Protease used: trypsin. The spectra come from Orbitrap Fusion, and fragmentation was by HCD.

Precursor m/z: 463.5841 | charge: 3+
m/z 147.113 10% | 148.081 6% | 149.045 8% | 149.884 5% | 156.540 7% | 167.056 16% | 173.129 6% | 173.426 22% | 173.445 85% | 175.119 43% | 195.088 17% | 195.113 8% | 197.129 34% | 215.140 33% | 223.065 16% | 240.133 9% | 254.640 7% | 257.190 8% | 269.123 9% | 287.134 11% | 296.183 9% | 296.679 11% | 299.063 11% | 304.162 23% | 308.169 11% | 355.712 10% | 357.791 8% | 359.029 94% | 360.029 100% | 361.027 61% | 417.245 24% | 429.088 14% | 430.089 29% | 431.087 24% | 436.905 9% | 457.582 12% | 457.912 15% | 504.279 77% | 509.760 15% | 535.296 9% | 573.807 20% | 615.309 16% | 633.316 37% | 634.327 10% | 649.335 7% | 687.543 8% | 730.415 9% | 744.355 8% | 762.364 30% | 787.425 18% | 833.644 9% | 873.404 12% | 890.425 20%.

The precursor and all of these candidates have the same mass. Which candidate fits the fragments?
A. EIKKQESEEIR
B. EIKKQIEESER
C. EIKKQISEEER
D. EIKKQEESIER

D
Count of matched b and y ions: 7 for A, 6 for B, 6 for C and 9 for D.

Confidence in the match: 99%
Fragment annotation:
* 504.28 = y4
* 175.12 = y1
* 633.32 = y5
* 215.14 = a2
* 762.36 = y6
* 417.25 = y3
* 304.16 = y2
* 573.81 = y9^2+
* 890.43 = y7
* 615.31 = y5-H2O
* 509.76 = y8^2+
* 457.91 = precursor-NH3^3+
* 873.40 = y7-NH3
* 457.58 = precursor-H2O^3+
* 287.13 = y2-NH3
* 744.36 = y6-H2O